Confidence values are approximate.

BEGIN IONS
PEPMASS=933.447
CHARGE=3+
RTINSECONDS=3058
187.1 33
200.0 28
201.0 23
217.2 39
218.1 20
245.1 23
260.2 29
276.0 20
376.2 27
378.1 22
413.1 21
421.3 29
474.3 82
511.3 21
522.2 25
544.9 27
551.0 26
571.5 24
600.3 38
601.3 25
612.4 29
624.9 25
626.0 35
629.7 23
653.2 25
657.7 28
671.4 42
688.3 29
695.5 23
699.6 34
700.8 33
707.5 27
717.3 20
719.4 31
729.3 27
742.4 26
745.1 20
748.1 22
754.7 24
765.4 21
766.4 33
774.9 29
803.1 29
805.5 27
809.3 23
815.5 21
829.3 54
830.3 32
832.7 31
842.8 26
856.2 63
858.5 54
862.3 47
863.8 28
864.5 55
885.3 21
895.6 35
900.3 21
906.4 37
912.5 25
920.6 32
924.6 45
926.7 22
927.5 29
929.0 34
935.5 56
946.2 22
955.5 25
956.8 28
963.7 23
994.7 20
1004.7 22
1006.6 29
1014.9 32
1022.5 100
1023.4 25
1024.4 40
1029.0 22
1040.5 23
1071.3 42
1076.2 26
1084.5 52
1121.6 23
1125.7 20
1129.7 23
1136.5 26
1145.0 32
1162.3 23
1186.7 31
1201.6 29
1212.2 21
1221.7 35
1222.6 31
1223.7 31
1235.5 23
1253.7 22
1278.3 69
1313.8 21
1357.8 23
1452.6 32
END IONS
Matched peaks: a2 at 217.2, b2 at 245.1, b3 at 376.2, b10++ at 600.3, b6 at 729.3, y7 at 765.4, b14++ at 832.7, y8 at 864.5, p-H2O+++ at 927.5, y9 at 935.5, y10 at 1022.5, y10 isotope at 1023.4, y22++ at 1212.2, y14 at 1452.6
Proposed sequence: MLMQKPPIM(+15.99)IFDDSLSAVDSETDAK
Reliability: 80%
Competing matches: MLM(+15.99)QKPPIMIFDDSLSAVDSETDAK [20%]
Protein match: ABC transporter related (Ccel_1769, B8I2X7) | Residues: 510-534 | Organism: Ruminiclostridium cellulolyticum

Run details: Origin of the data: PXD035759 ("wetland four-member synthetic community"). Experimental condition: organism: Ruminiclostridium cellulolyticum + Desulfovibrio vulgaris + Methanospirillum hungatei + Methanosaeta concilii; strain: H10 + Hildenborough + JF-1 + GP6; material: cells (quad-culture cell pellet); medium: modified VM medium with 10 g/L cellulose. enzyme=trypsin. Fragmentation by HCD; spectra measured on LTQ Orbitrap Elite. Fragment m/z values are accurate only to about 0.5.